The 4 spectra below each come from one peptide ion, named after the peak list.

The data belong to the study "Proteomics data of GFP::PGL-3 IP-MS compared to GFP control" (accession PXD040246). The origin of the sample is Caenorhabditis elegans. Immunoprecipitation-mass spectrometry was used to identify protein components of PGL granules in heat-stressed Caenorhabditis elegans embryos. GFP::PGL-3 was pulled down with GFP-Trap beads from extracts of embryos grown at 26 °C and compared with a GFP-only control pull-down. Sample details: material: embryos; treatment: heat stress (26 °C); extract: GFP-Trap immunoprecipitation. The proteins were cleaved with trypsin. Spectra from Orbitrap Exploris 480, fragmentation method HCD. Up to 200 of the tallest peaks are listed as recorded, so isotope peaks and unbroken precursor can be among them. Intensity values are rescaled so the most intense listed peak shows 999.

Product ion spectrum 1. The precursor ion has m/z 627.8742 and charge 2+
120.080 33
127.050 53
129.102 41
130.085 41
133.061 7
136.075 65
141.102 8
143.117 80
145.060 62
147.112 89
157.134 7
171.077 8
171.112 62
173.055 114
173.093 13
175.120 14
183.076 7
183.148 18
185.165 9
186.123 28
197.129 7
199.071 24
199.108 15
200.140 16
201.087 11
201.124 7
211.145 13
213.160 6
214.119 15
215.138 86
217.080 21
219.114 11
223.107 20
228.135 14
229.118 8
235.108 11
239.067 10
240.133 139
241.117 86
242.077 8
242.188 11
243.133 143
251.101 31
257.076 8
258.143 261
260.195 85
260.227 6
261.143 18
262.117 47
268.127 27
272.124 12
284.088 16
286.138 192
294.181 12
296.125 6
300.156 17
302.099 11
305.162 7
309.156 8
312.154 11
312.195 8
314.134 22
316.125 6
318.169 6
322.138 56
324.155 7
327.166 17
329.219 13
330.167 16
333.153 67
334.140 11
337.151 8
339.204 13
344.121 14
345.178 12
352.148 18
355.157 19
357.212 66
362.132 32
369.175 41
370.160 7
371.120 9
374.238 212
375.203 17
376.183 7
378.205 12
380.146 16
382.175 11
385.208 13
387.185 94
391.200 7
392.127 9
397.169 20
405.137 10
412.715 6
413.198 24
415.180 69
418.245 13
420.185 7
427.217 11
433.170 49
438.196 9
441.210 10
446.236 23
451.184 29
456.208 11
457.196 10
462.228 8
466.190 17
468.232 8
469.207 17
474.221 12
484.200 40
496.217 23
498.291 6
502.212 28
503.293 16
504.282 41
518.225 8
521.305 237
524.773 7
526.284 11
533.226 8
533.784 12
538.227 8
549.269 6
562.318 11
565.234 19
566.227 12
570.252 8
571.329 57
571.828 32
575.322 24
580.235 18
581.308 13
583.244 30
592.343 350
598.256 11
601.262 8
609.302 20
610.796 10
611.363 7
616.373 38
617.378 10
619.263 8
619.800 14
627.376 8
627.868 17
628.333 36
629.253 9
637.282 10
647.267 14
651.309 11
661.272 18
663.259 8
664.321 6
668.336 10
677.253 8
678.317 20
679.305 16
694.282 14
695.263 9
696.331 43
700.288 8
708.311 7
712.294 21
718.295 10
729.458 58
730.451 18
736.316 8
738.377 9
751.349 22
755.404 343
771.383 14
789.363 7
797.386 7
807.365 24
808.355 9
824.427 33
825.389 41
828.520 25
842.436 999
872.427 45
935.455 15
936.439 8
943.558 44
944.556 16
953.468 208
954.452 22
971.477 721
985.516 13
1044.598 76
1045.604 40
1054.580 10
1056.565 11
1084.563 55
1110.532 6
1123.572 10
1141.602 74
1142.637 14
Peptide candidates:
  IPTDVILNTIR, 0.90
Calculated mass: 1253.7343 Da
Intensity explained: 7%
Bond coverage: 8 of 10
From protein: GTF3C1 extended winged-helix domain-containing protein (tftc-1, U4PBT1)
Identified fragments: 1044.598: y9 | 729.458: y6 | 571.329: y10++ | 943.558: y8 | 1045.604: y9 M+1 | 616.373: y5 | 571.828: y10++ M+1 | 828.520: y7 | 183.148: a2 | 627.868: precursor++ | 503.293: y4 | 944.556: y8 M+1 | 175.120: y1 | 211.145: b2 | 294.181: b3-H2O | 526.284: b5 | 562.318: y10-H2O++ | 427.217: b4 | 617.378: y5 M+1 | 312.195: b3 | 498.291: a5

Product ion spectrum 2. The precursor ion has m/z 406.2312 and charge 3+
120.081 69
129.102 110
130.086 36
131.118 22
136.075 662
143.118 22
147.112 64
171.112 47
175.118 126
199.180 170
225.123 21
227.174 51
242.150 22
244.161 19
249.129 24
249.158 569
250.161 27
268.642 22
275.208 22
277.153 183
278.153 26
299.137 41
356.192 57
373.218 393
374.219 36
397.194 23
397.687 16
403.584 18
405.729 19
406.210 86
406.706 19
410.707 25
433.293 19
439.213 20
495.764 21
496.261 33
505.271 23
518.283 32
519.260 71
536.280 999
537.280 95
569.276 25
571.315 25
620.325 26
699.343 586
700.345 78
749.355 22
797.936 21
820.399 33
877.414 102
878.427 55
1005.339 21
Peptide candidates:
  ILLGAETDEKK, 0.90
Calculated mass: 1215.6711 Da
Intensity explained: 13%
Bond coverage: 7 of 10
From protein: C2H2-type domain-containing protein (CELE_Y79H2A.3, Q9U1R8)
Identified fragments: 199.180: a2 | 129.102: y1-H2O | 877.414: y8 | 147.112: y1 | 227.174: b2 | 130.086: y1-NH3 | 820.399: y7 | 620.325: y5 | 410.707: y7++ | 275.208: y2 | 749.355: y6 | 495.764: y9++ | 439.213: y8++

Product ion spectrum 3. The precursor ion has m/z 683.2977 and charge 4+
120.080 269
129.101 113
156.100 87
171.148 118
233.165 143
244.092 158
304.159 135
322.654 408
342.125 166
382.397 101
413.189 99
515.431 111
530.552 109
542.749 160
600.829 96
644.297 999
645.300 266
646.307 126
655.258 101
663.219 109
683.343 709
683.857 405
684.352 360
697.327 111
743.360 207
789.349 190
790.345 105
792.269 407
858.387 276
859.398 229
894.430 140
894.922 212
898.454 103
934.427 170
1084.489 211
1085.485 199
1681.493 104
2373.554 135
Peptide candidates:
  M[+15.9949]AEGEEEVQDGIVENPEDVPQDER, 0.90
Calculated mass: 2729.1610 Da
Intensity explained: 47%
Bond coverage: 7 of 23
From protein: Tetratricopeptide SHNi-TPR domain-containing protein (nasp-2, O17687)
Identified fragments: 644.297: y5 | 322.654: y5++ | 792.269: b7 | 858.387: y7 | 645.300: y5 M+1 | 1084.489: y9 | 743.360: y6 | 1085.485: y9 M+1 | 342.125: internal PED | 542.749: y9++ | 244.092: internal QD | 304.159: y2 | 646.307: y5 M+2 | 663.219: b6

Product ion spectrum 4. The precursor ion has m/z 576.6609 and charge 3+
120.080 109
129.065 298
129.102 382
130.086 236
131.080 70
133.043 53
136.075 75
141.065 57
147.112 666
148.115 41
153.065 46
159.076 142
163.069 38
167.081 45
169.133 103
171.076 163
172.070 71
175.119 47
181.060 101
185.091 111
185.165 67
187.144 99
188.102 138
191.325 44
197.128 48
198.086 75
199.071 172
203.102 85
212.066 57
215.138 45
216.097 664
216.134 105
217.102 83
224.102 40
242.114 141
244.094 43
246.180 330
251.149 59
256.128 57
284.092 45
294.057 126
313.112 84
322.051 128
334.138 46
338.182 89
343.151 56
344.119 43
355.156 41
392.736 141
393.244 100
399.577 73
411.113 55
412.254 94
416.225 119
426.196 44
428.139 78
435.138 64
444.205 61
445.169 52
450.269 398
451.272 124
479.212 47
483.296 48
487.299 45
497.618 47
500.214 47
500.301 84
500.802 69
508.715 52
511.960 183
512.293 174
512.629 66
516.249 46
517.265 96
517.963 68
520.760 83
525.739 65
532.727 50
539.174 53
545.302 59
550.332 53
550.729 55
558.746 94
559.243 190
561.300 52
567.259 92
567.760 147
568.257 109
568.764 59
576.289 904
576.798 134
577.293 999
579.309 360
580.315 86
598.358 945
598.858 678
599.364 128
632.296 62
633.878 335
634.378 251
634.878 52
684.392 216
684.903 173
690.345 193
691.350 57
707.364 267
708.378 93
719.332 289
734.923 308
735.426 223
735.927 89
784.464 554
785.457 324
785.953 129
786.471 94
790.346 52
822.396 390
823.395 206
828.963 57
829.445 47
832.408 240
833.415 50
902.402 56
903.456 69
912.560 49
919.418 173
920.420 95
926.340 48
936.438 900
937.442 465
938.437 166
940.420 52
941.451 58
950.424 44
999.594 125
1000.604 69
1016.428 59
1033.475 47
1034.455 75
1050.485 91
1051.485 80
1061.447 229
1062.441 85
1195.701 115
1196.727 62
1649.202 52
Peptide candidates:
  ASTTTAPVSKPSLSKPR, 0.99
Calculated mass: 1726.9577 Da
Intensity explained: 25%
Bond coverage: 10 of 16
From protein: Dynactin subunit 1 (dnc-1, E2JKZ0)
Identified fragments: 598.358: y11++ | 598.858: y11++ M+1 | 784.464: y7 | 633.878: y12++ | 785.457: y15++ | 734.923: y14++ | 634.378: y12++ M+1 | 735.426: y14++ M+1 | 159.076: b2 | 392.736: y7++ | 242.114: b3-H2O | 785.953: y15++ M+1 | 599.364: y11++ M+2 | 999.594: y9 | 1195.701: y11 | 412.254: internal PVSK | 735.927: y14++ M+2 | 500.301: y9++ | 131.080: a2 | 1000.604: y9 M+1 | 500.802: y9++ M+1 | 444.205: b5-H2O | 828.963: y16++ | 141.065: b2-H2O | 634.878: y12++ M+2 | 912.560: y8 | 175.119: y1 | 487.299: y4